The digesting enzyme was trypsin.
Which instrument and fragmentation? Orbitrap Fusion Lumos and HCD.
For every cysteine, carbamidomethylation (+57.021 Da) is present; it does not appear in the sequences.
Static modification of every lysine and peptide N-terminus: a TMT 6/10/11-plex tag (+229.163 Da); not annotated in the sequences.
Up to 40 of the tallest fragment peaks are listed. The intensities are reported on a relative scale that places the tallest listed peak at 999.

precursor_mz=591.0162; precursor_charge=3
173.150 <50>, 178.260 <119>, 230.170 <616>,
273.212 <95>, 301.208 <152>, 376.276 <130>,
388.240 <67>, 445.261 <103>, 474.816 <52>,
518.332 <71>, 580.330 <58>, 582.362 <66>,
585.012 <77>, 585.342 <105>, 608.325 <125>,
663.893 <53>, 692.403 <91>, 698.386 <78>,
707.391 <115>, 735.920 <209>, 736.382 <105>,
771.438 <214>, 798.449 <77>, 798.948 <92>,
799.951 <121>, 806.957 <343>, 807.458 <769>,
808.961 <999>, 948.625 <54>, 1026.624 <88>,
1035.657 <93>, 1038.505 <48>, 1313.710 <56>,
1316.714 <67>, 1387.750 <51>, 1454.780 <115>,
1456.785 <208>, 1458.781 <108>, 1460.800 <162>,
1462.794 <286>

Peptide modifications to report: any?
No, nothing to report.

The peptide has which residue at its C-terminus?
Lysine, K.

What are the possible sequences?
ASGYQSSQKK
Confidence in the match: 0.99

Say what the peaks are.
| m/z | ion |
|---|---|
| 230.170 | tag ion |
| 273.212 | a1 |
| 301.208 | b1 |
| 376.276 | y1 |
| 388.240 | b2 |
| 445.261 | b3 |
| 474.816 | y4++ |
| 518.332 | y5++ |
| 580.330 | a4 |
| 582.362 | y6++ |
| 585.012 | precursor-H2O+++ |
| 585.342 | precursor-NH3+++ |
| 608.325 | b4 |
| 663.893 | y7++ |
| 692.403 | y8++ |
| 698.386 | b9++ |
| 735.920 | y9++ |
| 736.382 | b5 |
| 948.625 | y4 |
| 1035.657 | y5 |
| 1038.505 | b8 |

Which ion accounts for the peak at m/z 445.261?
The signal at m/z 445.261 corresponds to b3, namely the first 3 residues (ASG), charge 1+.

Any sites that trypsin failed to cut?
1 skipped, after K9.